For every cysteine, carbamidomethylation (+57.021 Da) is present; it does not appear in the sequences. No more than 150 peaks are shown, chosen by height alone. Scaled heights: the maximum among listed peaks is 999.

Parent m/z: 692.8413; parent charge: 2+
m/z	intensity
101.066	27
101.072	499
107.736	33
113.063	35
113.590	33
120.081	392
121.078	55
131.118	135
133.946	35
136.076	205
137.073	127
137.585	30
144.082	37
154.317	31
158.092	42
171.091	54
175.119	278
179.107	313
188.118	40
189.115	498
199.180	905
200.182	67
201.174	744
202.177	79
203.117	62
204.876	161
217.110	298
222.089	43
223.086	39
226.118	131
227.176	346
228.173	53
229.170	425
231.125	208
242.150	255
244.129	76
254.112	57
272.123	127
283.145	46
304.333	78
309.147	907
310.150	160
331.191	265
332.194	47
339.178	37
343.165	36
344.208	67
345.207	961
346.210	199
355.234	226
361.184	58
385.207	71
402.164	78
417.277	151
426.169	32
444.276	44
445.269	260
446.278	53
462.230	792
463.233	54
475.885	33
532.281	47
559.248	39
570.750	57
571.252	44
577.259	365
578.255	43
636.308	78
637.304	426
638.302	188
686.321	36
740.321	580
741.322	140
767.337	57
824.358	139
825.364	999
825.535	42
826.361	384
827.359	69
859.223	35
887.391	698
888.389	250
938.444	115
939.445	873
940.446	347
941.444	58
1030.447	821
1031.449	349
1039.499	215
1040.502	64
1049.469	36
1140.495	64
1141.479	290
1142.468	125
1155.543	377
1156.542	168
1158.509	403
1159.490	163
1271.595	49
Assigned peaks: 101.072 [imm. Q], 120.081 [imm. F], 136.076 [imm. Y], 158.092 [y_1-NH3], 175.119 [y_1], 199.180 [a_2], 200.182 [a_2 13C], 227.176 [b_2], 355.234 [b_3], 361.184 [y_3], 385.207 [int(LQE[Methyl])], 426.169 [int(FYD)], 462.230 [y_4], 463.233 [y_4 13C], 532.281 [int(LQE[Methyl]F)], 559.248 [y_5-H2O], 570.750 [y_9-H2O++], 571.252 [y_9-H2O++ 13C], 577.259 [y_5], 740.321 [y_6], 741.322 [y_6 13C], 887.391 [y_7], 888.389 [y_7 13C], 1030.447 [y_8], 1031.449 [y_8 13C], 1140.495 [y_9-H2O], 1141.479 [y_9-NH3], 1158.509 [y_9], 1271.595 [y_10]
Candidates:
1. ILQE[Methyl]FYDTGER	high
Mods: methylation on E4
Formula: C62H93N15O21
Calculated mass: 1383.6670 Da
Mass error: +0.7 ppm
Cleavages seen: 9 of 10
Protein match: Transglutaminase (AGAP009099, D2K8K8)
Species: Anopheles gambiae
Observed mass: 1383.668 Da
Order not fixed by the main ion series: G9-E10

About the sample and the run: Biological source: Anopheles gambiae str. PEST. The study asks which steroid hormones control female post-mating biology in Anopheles gambiae and identifies a male-specific ecdysteroid (3D20E) and its activating phosphatase. For proteomics, 15N-labelled virgin females were mated to unlabelled males, and female atria were collected at 3, 12 and 24 hours post-mating, alongside virgin atria and virgin male accessory glands, to identify male ejaculate proteins. Soluble (supernatant) and insoluble (pellet) fractions were analysed separately. Enzymatic digestion was performed using trypsin. Data were collected with HCD fragmentation on Q Exactive HF.